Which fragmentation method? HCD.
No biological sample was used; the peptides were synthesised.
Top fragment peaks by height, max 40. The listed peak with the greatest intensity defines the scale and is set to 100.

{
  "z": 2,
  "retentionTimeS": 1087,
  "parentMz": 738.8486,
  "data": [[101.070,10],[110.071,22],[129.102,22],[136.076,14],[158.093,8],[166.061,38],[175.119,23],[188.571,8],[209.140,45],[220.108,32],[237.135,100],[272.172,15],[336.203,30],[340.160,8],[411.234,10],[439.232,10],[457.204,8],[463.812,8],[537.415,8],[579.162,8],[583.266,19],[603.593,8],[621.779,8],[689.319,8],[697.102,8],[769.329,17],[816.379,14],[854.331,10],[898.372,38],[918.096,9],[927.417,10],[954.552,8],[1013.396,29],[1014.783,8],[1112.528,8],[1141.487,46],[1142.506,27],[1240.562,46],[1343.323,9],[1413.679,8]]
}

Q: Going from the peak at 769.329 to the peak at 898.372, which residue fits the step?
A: Taking the difference yields 129.043, in agreement with glutamate (E), residue mass 129.043.

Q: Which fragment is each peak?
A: 175.119 -> y1+, 583.266 -> y4+, 769.329 -> y6+, 898.372 -> y7+, 1013.396 -> y8+, 1141.487 -> y9+, 1240.562 -> y10+, 689.319 -> y11++, 237.135 -> b2+, 336.203 -> b3+, 158.093 -> y1-NH3+, 209.140 -> a2+, 110.071 -> imm(H)

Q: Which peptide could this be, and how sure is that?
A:
* VHVKDEGEFTC(+57.02)R (confident)

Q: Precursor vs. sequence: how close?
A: The expected m/z is 738.8486, making the error 0.0 ppm.

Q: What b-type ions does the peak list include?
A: b2 and b3.

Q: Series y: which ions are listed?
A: y1, y4, y6, y7, y8, y9, y10 and y11.